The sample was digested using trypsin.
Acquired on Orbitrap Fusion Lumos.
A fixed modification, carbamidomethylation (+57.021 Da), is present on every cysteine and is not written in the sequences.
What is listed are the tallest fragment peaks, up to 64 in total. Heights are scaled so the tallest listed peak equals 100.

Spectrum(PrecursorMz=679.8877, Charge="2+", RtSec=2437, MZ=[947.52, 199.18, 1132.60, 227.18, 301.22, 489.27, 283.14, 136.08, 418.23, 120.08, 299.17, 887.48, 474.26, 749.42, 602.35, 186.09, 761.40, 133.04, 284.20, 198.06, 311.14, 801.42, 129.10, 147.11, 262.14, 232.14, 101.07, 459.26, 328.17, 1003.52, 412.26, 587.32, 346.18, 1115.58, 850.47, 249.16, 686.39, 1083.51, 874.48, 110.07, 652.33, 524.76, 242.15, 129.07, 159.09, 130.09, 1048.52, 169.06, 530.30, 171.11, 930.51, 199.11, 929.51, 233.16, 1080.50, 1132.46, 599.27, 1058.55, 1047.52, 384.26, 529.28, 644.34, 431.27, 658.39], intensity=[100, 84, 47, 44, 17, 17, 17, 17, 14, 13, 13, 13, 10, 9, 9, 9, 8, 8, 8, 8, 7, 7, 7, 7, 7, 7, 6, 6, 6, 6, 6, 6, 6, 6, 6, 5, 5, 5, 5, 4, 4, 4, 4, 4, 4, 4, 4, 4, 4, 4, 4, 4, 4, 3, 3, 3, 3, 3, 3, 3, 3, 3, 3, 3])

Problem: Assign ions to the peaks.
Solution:
mz,ion
147.11,y1 +K
262.14,y2 +D
418.23,y4 +GV
489.27,y5 +A
602.35,y6 +L
749.42,y7 +F
850.47,y8 +T
947.52,y9 +P
474.26,y9++
1132.60,y11 +GQ
227.18,b2 +II
284.20,b3 +G
412.26,b4 +Q
129.10,y1-H2O
130.09,y1-NH3
929.51,y9-H2O
1058.55,y10-NH3
529.28,y10-H2O++
1115.58,y11-NH3
199.18,a2
384.26,a4
129.07,internal-AG
171.11,internal-IG
186.09,internal-GQ
199.11,internal-PT
242.15,internal-LAG
299.17,internal-IGQ
328.17,internal-PTF-H2O
346.18,internal-PTF
459.26,internal-PTFL
530.30,internal-PTFLA
587.32,internal-PTFLAG
101.07,imm Q
120.08,imm F
930.51,y9-H2O isotope

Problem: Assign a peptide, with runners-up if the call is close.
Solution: IIGQPTFLAGVDK
Conf.: 99%
Lower-ranked matches: -